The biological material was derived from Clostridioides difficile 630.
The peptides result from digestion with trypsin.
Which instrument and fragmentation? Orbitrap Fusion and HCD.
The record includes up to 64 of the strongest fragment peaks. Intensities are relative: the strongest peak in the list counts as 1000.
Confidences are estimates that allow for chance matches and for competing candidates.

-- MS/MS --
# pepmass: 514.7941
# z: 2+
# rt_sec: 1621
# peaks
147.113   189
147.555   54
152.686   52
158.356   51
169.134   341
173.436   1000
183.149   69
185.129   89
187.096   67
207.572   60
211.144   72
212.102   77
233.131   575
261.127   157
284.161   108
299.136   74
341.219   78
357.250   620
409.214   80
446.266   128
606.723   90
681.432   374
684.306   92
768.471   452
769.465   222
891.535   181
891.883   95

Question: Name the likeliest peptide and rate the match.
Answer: M[+15.9949]ISPNLPLK, very strong, 99%

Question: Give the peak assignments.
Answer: y3 = 357.250, a2 = 233.131, y7 = 768.471, y6 = 681.432, y1 = 147.113, b2 = 261.127, b3-CH4SO = 284.161, y6^2 = 341.219, internal PN = 212.102, internal SPN = 299.136, internal LP = 211.144, internal LP-CO = 183.149

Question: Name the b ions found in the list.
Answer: b2.

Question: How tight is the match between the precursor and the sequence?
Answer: The mass error is 0.0 ppm, as the calculated m/z is 514.7941.